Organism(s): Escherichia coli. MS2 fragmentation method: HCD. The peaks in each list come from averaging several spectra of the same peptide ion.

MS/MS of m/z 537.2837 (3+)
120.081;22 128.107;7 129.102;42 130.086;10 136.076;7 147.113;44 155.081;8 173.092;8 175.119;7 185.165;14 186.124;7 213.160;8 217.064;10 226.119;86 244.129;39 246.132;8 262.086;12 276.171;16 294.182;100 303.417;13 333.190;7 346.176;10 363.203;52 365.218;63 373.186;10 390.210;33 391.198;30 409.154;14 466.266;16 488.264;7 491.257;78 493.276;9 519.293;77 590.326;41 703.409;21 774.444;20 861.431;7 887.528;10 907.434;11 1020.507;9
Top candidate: M(ox)NFEGKIALVTGASR
Reliability: 99%
PTMs: oxidation on M1 | Elemental formula: C69H116N20O22S | Intensity explained: 30% | From protein: 3-oxoacyl-[acyl-carrier-protein] reductase FabG (fabG, P0AEK2) | Stretches of unproven order: E4-K6, A13-S14
Fragment annotation: y(5) at 491.257, y(6) at 590.326, y(4) at 390.210, imm. F at 120.081, y(7) at 703.409, y(8) at 774.444, b(3) at 409.154, b(2) at 262.086, b(8) at 907.434, y(4)-NH3 at 373.186, y(9) at 887.528, y(5)++ at 246.132, y(1) at 175.119, y(14)+++ at 488.264, y(3) at 333.190